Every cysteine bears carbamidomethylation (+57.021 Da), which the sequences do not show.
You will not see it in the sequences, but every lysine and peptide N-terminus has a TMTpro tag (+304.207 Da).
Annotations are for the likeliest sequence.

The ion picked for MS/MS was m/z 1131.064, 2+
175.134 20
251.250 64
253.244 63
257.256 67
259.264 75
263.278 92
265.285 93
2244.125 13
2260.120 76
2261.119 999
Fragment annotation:
| m/z | ion |
|---|---|
| 2261.119 | parent |
Assignment: TLVSTVGSMMFNEGEAQR
Confidence: 60%
Next best: none
Observed mass: 2260.113 Da

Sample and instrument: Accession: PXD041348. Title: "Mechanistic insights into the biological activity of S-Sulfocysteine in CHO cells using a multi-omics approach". The sample material stems from Cricetulus griseus. Sample details: run type: fraction series; strain: CHO-K1 GS; material: cells; extract: tryptic peptides, high pH reversed-phase fraction; fraction: fraction 3. Proteins were digested with trypsin. Source instrument: timsTOF Pro.